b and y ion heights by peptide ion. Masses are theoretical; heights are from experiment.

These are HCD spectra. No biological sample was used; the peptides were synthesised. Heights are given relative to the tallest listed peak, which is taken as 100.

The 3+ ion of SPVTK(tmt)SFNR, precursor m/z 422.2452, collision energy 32
175.119 = 28 "y1"
185.092 = 13 "b2"
284.160 = 2 "b3"
289.162 = 2 "y2"
371.737 = 2 "b5++"
436.230 = 3 "y3"
440.764 = 14 "y5++"
491.288 = 100 "y6++"
523.262 = 28 "y4"
540.822 = 71 "y7++"
545.808 = 4 "b8++"
589.348 = 9 "y8++"

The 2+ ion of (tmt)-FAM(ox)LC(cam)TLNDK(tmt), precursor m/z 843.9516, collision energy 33
376.276 = 100 "y1"
377.239 = 39 "b1"
448.276 = 34 "b2"
491.303 = 14 "y2"
595.311 = 12 "b3"
605.346 = 21 "y3"
708.395 = 5 "b4"
718.430 = 14 "y4"
819.477 = 17 "y5"
868.426 = 4 "b5"
969.474 = 3 "b6"
979.508 = 16 "y6"
1082.558 = 2 "b7"
1092.592 = 12 "y7"
1196.600 = 2 "b8"
1239.627 = 2 "y8"
1310.665 = 4 "y9"
1311.627 = 8 "b9"

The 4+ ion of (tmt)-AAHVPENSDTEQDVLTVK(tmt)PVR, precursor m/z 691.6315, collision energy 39
175.119 = 6 "y1"
255.155 = 27 "b3++"
301.207 = 7 "b1"
304.690 = 5 "b4++"
353.216 = 1 "b5++"
364.753 = 2 "y4++"
371.240 = 13 "y3"
372.244 = 43 "b2"
414.287 = 1 "y5++"
417.737 = 2 "b6++"
464.811 = 5 "y6++"
474.759 = 1 "b7++"
509.303 = 100 "b3"
521.353 = 5 "y7++"
570.887 = 18 "y8++"
575.788 = 2 "b9++"
608.372 = 34 "b4"
628.400 = 6 "y9++"
692.430 = 10 "y10++"
719.385 = 3 "y17+++"
728.498 = 6 "y4"
756.951 = 5 "y11++"
807.475 = 12 "y12++"
827.566 = 3 "y5"
864.988 = 5 "y13++"
908.504 = 7 "y14++"
928.614 = 7 "y6"
948.510 = 1 "b7"
965.526 = 8 "y15++"
1030.047 = 5 "y16++"
1035.542 = 1 "b8"
1041.698 = 7 "y7"
1078.573 = 4 "y17++"
1140.767 = 3 "y8"
1255.794 = 3 "y9"
1383.852 = 2 "y10"

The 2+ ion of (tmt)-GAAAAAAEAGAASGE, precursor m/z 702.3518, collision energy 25
148.060 = 30 "y1"
205.082 = 40 "y2"
292.114 = 90 "y3"
363.151 = 90 "y4"
434.188 = 20 "y5"
491.210 = 50 "y6"
500.303 = 20 "b4"
562.247 = 50 "y7"
571.340 = 30 "b5"
642.377 = 70 "b6"
691.289 = 10 "y8"
713.414 = 80 "b7"
842.457 = 100 "b8"
913.494 = 90 "b9"
970.516 = 40 "b10"
1041.553 = 90 "b11"
1112.590 = 50 "b12"

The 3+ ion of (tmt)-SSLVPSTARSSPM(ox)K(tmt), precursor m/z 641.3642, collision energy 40
310.686 = 3 "y3++"
317.202 = 11 "b1"
376.276 = 13 "y1"
404.234 = 17 "b2"
517.318 = 48 "b3"
523.311 = 1 "y2"
564.832 = 8 "b9++"
608.348 = 3 "b10++"
616.387 = 66 "b4"
620.364 = 100 "y3"
651.864 = 3 "b11++"
653.853 = 2 "y10++"
707.396 = 1 "y4"
794.428 = 2 "y5"
800.472 = 4 "b6"
901.519 = 4 "b7"
972.556 = 4 "b8"
1306.699 = 1 "y10"